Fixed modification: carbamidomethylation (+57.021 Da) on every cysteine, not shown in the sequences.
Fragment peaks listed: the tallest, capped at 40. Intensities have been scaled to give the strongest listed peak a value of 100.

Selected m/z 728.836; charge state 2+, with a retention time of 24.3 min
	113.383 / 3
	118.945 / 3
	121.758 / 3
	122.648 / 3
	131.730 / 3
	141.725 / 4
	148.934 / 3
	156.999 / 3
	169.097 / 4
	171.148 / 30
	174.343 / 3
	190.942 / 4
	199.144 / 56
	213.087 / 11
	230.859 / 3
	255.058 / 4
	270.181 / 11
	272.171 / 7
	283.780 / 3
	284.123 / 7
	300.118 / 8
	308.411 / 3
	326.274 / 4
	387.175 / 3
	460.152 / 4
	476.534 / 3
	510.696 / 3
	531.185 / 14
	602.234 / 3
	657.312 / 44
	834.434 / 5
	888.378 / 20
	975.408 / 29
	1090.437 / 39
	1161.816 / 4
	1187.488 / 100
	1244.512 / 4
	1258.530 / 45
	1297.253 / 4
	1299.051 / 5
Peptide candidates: {"VVAPDSCAPCQPR": "99%"}
PTMs: only the fixed ones
Elemental formula: C59H97N19O20S2
Monoisotopic mass: 1455.6599 Da
Cleavages seen: 7 of 12
Species: Homo sapiens
Neutral mass: 1455.657 Da
Peak labels:
169.097,int. AP
171.148,a(2)
199.144,b(2)
213.087,int. PD
270.181,b(3)
272.171,y(2)
284.123,int. APD
300.118,int. PDS
460.152,int. PDSC
531.185,int. PDSCA
657.312,y(5)
888.378,y(7)
975.408,y(8)
1090.437,y(9)
1187.488,y(10)
1258.530,y(11)

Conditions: Sample origin: Homo sapiens. Peptide fragmentation: HCD.